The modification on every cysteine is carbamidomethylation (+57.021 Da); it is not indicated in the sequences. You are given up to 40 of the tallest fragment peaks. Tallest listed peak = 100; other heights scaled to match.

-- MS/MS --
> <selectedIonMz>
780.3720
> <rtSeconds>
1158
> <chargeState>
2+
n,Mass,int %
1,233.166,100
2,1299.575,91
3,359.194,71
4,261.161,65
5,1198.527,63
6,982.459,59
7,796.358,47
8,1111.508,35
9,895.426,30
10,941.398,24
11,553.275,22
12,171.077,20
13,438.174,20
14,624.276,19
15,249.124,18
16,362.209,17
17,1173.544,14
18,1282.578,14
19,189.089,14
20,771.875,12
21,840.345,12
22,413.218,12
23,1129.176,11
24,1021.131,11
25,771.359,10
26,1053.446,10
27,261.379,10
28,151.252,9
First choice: LFTSESVNEGHPDK (secure)
Mods: none
Chemical formula: C67H102N18O25
Matched intensity: 83%
Backbone bonds with an ion: 8 of 13
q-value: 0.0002
Termini: one end was not made by the enzyme
Stretches of unproven order: L1-F2, N8-E9, G10-H11, P12-K14
Fragment annotation: 233.166 a2, 1299.575 y12, 359.194 y3, 261.161 b2, 1198.527 y11, 982.459 y9, 796.358 y7, 1111.508 y10, 895.426 y8, 553.275 y5, 171.077 internal-TS-H2O, 438.174 internal-NEGH, 249.124 internal-FT, 362.209 b3, 1282.578 y12-NH3, 189.089 internal-TS, 771.359 parent-H2O²⁺

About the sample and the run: Sample conditions: organism: Plasmodium falciparum; strain: NF54; extract: streptavidin pull-down of biotinylated proteins; method: nanoLC-MS/MS Orbitrap Exploris 480 DDA positive mode. The digestion used trypsin. Precursor fragmentation: HCD.